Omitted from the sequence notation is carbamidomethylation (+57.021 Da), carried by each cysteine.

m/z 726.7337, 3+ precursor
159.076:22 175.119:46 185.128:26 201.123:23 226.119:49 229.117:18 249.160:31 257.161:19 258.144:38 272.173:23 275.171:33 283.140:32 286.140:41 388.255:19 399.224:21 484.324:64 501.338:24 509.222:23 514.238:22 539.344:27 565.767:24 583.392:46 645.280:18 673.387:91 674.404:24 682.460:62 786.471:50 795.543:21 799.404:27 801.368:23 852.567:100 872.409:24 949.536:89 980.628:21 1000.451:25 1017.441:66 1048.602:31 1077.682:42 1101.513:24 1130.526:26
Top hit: NYVHMGVAAGTPQGLVVPVIR
How sure: very strong
Mods: none | Theoretical neutral mass: 2177.1779 Da | Error: +0.6 ppm | Matched intensity: 40% | Backbone bonds with an ion: 12 of 20 | Protein match: Dihydrolipoyllysine-residue succinyltransferase component of 2-oxoglutarate dehydrogenase complex (sucB, Q5LXC8) | Position in protein: 362-382 | Observed mass: 2177.179 Da | Order taken from the database: N1-H4, G6-V7, A9-T11, P18-I20
Assignments: [(175.119, "y1"), (283.140, "int(PQG)"), (484.324, "y4"), (514.238, "b4"), (539.344, "y10 2+"), (583.392, "y5"), (645.280, "b5"), (682.460, "y6"), (795.543, "y7"), (801.368, "b7"), (852.567, "y8"), (872.409, "b8"), (980.628, "y9"), (1077.682, "y10"), (1101.513, "b11")]
Likely interfering peptide: SANCLKNDNIVYIGDLIQK [z=3] - b2 159.076, y2 275.171, y3 388.255, y4 501.338, y6 673.387, y7 786.471, y8 949.536, b9 1017.441, y9 1048.602, b10 1130.526

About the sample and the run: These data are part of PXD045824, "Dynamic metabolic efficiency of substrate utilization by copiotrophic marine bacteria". Species in the dataset: Alteromonas macleodii and Ruegeria pomeroyi DSS-3. Recorded for this sample: strain: DSS-3; material: cells; medium: glucose + acetate. Proteolysis: trypsin. MS instrument: Orbitrap Fusion.